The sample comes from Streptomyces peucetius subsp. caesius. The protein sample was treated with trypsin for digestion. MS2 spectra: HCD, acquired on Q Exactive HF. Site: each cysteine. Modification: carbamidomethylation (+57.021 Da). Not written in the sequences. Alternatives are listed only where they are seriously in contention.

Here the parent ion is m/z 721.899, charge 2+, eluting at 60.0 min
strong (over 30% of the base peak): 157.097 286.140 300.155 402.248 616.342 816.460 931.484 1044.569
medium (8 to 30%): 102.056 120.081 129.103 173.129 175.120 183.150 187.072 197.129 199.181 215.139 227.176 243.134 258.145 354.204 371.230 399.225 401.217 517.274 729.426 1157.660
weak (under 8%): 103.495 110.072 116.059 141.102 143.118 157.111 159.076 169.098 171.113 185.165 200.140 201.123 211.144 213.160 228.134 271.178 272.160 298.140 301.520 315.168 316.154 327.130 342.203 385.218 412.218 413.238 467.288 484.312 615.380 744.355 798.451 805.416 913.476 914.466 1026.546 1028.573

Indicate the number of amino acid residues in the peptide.
Its length is 14 residues.

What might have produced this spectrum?
- VGEILDSIVDGGLR, probability 99%

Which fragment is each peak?
m/z 102.056: imm. E
m/z 129.103: a2
m/z 143.118: GL-CO internal
m/z 157.097: b2
m/z 159.076: GE-CO internal
m/z 171.113: GL internal
m/z 173.129: SI-CO internal
m/z 175.120: y1
m/z 185.165: IV-CO internal
m/z 187.072: GE internal
m/z 199.181: IL-CO internal
m/z 201.123: SI internal
m/z 213.160: IV internal
m/z 215.139: EI-CO internal
m/z 227.176: IL internal
m/z 228.134: GGL internal
m/z 243.134: EI internal
m/z 258.145: a3
m/z 271.178: y2-NH3
m/z 286.140: b3
m/z 300.155: GEI internal
m/z 342.203: ILD internal
m/z 371.230: a4
m/z 385.218: y4-NH3
m/z 399.225: b4
m/z 402.248: y4
m/z 413.238: GEIL internal
m/z 517.274: y5
m/z 616.342: y6
m/z 729.426: y7
m/z 798.451: y8-H2O
m/z 816.460: y8
m/z 913.476: y9-H2O
m/z 914.466: y9-NH3
m/z 931.484: y9
m/z 1044.569: y10
m/z 1157.660: y11

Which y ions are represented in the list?
y1, y4, y5, y6, y7, y8, y9, y10 and y11.